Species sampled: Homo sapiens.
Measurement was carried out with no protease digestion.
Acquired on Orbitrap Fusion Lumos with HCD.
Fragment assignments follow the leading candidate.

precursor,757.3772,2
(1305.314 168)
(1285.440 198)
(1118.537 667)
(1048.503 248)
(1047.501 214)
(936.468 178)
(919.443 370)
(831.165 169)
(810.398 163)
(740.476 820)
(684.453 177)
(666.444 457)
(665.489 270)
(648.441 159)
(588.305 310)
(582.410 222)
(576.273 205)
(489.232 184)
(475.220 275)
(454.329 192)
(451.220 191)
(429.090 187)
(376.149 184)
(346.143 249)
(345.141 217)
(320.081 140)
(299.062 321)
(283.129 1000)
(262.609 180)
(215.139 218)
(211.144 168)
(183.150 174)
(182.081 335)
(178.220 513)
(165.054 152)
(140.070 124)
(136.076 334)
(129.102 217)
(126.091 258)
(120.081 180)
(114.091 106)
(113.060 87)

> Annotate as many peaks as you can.
y1 at 182.08, y2 at 283.13, b2 at 211.14, b4 at 489.23, b5 at 588.31, b8 at 919.44, b9 at 1047.50, b10 at 1118.54, a2 at 183.15, internal PYD at 376.15, internal PYDV at 475.22, Y immonium at 136.08, b9 13C at 1048.50

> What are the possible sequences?
- LPYDVTTEQALTY 0.99

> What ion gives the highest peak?
Peak m/z 283.129 -> y2: the last 2 residues (TY), charge 1+.

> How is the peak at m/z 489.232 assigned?
m/z 489.232 is due to b4, that is, the first 4 residues (LPYD), charge 1+.

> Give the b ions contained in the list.
b2, b4, b5, b8, b9 and b10.